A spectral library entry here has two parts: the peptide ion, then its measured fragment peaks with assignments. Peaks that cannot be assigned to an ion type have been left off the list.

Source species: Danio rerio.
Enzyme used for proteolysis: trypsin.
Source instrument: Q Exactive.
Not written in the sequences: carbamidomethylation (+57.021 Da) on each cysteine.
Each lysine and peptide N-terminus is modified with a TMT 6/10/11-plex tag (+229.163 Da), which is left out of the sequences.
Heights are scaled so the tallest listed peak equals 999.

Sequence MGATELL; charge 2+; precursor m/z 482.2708
mass=102.056, height=253 "immonium E";
mass=230.170, height=999 "cleaved tag";
mass=418.234, height=325 "b2";
mass=489.270, height=257 "b3";
mass=562.324, height=229 "a4";
mass=572.305, height=630 "b4-H2O";
mass=590.317, height=651 "b4";
mass=691.364, height=310 "a5";
mass=719.361, height=644 "b5"
Confidence: strong

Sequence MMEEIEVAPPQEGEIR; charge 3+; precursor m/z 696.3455
mass=102.055, height=105 "immonium E";
mass=175.119, height=84 "y1";
mass=230.170, height=300 "cleaved tag";
mass=288.204, height=99 "y2";
mass=361.212, height=69 "b1";
mass=492.250, height=73 "b2";
mass=541.226, height=76 "int PQEGE";
mass=621.293, height=122 "b3";
mass=722.346, height=129 "a4";
mass=750.336, height=999 "b4";
mass=828.421, height=313 "y7";
mass=863.421, height=474 "b5";
mass=925.474, height=657 "y8";
mass=964.464, height=78 "a6";
mass=992.463, height=724 "b6";
mass=996.502, height=78 "y9"
Confidence: very strong

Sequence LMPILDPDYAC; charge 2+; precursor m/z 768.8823
mass=133.044, height=159 "immonium C(cam)";
mass=136.076, height=375 "immonium Y";
mass=179.049, height=862 "y1";
mass=213.087, height=651 "int DP";
mass=230.170, height=346 "cleaved tag";
mass=250.085, height=161 "y2";
mass=315.260, height=359 "a1";
mass=328.115, height=125 "int DPD";
mass=343.255, height=599 "b1";
mass=439.256, height=112 "int PILD";
mass=474.295, height=999 "b2";
mass=684.432, height=306 "b4";
mass=797.518, height=175 "b5";
mass=912.543, height=506 "b6"
Confidence: very strong